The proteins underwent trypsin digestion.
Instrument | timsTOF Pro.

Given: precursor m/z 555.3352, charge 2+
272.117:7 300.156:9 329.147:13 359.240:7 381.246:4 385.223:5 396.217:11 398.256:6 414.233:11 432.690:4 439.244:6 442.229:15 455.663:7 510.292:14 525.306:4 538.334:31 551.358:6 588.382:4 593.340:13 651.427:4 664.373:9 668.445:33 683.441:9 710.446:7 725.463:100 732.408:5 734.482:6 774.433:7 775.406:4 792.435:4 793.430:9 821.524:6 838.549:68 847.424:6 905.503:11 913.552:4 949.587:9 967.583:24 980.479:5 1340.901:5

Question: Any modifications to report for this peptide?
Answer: Negative.

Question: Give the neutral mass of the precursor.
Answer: It is 1108.656 Da, since (m/z − 1.00728) × 2 gives that value.

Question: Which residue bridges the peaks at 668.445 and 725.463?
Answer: Delta = 57.018; match: glycine (G) (residue mass 57.021).

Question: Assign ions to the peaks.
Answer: y3+ at 359.240; y6+ at 668.445; y7+ at 725.463; y8+ at 838.549; y9+ at 967.583; b5+ at 442.229; y5-NH3+ at 538.334; y8-NH3+ at 821.524; y9-H2O+ at 949.587; a5+ at 414.233; internal ELG at 300.156; internal LGLP at 381.246

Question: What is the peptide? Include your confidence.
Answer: AAELGLPVLAR
Match probability: 0.99

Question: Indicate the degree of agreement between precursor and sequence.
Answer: The calculated value is m/z 555.3375, and the resulting error is -4.1 ppm.